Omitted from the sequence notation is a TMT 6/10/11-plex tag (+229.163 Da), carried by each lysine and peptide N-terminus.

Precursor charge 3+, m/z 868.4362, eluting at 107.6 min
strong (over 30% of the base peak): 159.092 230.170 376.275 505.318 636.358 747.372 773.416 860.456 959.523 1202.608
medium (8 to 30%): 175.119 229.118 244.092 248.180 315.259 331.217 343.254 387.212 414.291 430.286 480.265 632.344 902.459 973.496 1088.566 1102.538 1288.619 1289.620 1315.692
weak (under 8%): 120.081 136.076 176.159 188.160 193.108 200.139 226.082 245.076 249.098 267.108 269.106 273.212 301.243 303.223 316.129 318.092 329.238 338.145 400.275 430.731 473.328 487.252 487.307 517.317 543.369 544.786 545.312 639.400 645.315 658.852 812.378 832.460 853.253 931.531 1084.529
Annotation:
376.275 → y1 +K
505.318 → y2 +E
636.358 → y3 +M
773.416 → y4 +H
387.212 → y4^2
902.459 → y5 +E
973.496 → y6 +A
487.252 → y6^2
1102.538 → y7 +E
1288.619 → y8 +W
331.217 → b1 +T
430.286 → b2 +V
517.317 → b3 +S
632.344 → b4 +D
747.372 → b5 +D
860.456 → b6 +L
959.523 → b7 +V
1088.566 → b8 +E
1202.608 → b9 +N
1315.692 → b10 +I
487.307 → y2-H2O
1084.529 → y7-H2O
303.223 → a1
832.460 → a6
931.531 → a7
226.082 → internal-EN-H2O
229.118 → internal-DL
244.092 → internal-EN
249.098 → internal-EH-H2O
267.108 → internal-EH
269.106 → internal-HM
316.129 → internal-WE
318.092 → internal-SDD
338.145 → internal-AEH
159.092 → immonium W
230.170 → whole tag
1289.620 → y8 iso1
Best hit: TVSDDLVENIWEAEHMEK
Probability correct: 0.99
Alternatives: none close
Elemental formula: C108[13C]8H181N25[15N]2O38S
Intensity explained: 84%
Cleavages seen: 17 of 17
Source protein: Protein EFR3 homolog cmp44E (stmA, Q8IGJ0)
Species: Drosophila melanogaster
Precursor neutral mass: 2602.287 Da
Residues the ladder does not order: none

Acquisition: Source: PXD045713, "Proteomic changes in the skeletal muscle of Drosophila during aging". organism=Drosophila melanogaster. Sample conditions: run type: fraction series; strain: w1118; material: thorax (skeletal muscle), male; mixed conditions: age 1 week and 8 weeks; fraction: 6. Proteins were digested with trypsin. Instrument: Orbitrap Fusion, HCD.